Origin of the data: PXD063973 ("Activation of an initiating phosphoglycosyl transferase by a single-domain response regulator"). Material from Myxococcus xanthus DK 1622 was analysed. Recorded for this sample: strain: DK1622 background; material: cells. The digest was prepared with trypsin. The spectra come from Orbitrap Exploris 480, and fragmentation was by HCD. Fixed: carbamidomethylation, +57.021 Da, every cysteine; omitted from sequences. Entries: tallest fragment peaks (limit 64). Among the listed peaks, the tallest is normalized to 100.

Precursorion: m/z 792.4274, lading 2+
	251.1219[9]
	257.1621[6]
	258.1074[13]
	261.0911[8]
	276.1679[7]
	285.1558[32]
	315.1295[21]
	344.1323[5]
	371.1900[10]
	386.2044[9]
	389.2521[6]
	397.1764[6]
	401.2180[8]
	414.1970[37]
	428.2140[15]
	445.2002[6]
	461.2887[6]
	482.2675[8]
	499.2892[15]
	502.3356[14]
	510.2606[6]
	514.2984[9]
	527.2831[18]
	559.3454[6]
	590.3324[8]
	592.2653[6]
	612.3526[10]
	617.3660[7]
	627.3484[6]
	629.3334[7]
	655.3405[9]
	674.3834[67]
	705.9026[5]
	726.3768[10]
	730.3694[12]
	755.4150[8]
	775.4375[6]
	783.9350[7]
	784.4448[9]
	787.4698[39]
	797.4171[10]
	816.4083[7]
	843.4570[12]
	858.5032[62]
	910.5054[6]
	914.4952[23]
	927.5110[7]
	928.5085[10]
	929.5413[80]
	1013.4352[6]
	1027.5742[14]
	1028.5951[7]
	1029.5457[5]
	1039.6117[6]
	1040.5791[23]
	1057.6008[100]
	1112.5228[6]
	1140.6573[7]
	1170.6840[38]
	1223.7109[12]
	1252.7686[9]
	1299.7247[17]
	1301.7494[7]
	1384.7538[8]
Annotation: 482.27 is PAALE internal | 627.35 is a6 | 655.34 is b6 | 674.38 is y6 | 726.38 is b7 | 783.94 is parent-NH3 2+ | 787.47 is y7 | 797.42 is b8 | 858.50 is y8 | 910.51 is b9 | 929.54 is y9
Sequence: DLEVTPAALEALVDK (45%)
Measured neutral mass: 1582.840 Da